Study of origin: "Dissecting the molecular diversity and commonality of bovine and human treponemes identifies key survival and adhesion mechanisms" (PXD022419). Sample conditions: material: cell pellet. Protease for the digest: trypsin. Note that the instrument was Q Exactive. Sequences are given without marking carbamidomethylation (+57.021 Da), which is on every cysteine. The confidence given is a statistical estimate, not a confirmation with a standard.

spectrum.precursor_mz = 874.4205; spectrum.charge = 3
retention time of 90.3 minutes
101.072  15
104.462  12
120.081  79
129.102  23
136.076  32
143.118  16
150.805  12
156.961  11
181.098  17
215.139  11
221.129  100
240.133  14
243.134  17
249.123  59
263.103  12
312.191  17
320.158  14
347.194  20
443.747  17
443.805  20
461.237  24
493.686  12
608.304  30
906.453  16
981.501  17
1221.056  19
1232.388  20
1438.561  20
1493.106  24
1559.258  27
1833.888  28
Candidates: {"TFAAFDFCPTILEAMGIQFNAEK": 0.90}
PTMs: only the fixed ones
Chemical formula: C120H177N27O35S2
Calculated mass: 2620.2342 Da
Precursor error: +2.1 ppm
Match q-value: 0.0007
Neutral mass: 2620.240 Da
Stretches of unproven order: T1-F2, A4-M15, G16-Q18, A21-K23
Assignments: y3 +AEK = 347.19 | y4 +N = 461.24 | y5 +F = 608.30 | y8 +GIQ = 906.45 | b2 +TF = 249.12 | b3 +A = 320.16 | y1-H2O = 129.10 | a2 = 221.13 | int TI = 215.14 | int LE = 243.13 | int FD = 263.10 | int PTI = 312.19 | immonium Q = 101.07 | immonium F = 120.08